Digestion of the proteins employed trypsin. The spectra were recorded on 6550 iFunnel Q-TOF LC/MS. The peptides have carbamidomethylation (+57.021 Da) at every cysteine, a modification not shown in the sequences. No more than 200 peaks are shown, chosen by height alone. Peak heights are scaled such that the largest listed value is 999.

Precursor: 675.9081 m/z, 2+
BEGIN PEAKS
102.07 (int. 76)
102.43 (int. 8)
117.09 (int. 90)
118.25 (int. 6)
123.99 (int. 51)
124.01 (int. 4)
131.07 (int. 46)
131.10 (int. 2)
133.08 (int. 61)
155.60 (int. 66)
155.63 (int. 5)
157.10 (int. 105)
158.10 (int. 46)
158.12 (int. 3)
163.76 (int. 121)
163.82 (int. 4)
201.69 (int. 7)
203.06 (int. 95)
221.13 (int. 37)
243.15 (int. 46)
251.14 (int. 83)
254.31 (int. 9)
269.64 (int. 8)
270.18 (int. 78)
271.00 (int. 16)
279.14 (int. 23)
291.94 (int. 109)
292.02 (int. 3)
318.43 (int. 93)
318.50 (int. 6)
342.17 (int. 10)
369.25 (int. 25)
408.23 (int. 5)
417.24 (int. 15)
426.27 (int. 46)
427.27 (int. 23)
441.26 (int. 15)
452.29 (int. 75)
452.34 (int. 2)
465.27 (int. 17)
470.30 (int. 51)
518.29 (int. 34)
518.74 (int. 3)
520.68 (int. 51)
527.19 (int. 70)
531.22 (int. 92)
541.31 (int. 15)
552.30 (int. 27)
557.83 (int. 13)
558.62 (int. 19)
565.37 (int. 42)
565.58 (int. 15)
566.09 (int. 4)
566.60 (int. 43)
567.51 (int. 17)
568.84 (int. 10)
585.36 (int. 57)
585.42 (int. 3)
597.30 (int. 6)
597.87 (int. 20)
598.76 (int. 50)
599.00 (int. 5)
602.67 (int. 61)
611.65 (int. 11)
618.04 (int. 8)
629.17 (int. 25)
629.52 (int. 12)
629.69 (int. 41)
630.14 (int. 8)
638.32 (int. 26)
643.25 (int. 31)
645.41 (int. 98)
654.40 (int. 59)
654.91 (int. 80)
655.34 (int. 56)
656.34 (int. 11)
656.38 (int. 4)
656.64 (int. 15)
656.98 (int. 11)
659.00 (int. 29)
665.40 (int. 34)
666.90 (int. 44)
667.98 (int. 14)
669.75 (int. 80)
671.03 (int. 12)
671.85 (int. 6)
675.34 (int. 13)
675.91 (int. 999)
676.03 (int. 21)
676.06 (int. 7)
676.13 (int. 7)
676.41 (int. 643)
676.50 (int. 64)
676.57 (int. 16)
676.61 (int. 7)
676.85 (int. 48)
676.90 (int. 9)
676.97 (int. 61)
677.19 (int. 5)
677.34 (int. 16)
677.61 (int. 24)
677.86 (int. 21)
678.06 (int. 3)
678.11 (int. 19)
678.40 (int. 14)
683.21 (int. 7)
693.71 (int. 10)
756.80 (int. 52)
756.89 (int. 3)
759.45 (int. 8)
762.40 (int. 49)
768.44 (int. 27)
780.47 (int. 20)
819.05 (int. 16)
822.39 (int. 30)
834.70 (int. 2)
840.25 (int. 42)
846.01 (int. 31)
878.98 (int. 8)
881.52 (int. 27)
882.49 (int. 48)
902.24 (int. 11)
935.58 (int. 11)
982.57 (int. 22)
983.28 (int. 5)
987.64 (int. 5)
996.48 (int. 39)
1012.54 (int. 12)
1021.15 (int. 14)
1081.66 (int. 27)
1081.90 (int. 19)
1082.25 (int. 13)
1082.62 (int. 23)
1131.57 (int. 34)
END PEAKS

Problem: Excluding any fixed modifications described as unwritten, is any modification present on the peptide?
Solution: Yes. Present: carbamylation on the N-terminus.

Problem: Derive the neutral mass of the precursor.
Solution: Neutral mass: 1349.802 Da; formula: (m/z − 1.00728) × 2.

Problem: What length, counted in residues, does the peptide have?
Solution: It has 11 residues.

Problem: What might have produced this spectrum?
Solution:
1. [+43.0058]-ILVTLLHTLER: 90%

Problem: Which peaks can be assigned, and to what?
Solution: y(3) = 417.24; y(4) = 518.29; y(5) = 655.34; y(6) = 768.44; y(7) = 881.52; y(7)²⁺ = 441.26; y(8) = 982.57; y(9)²⁺ = 541.31; y(10)²⁺ = 597.87; b(1) = 157.10; b(2) = 270.18; b(3) = 369.25; b(4) = 470.30; y(5)-NH3 = 638.32; b(4)-H2O = 452.29; b(5)-H2O = 565.37; precursor-H2O²⁺ = 666.90; precursor²⁺ = 675.91

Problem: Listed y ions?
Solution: y3, y4, y5, y6, y7, y8, y9 and y10.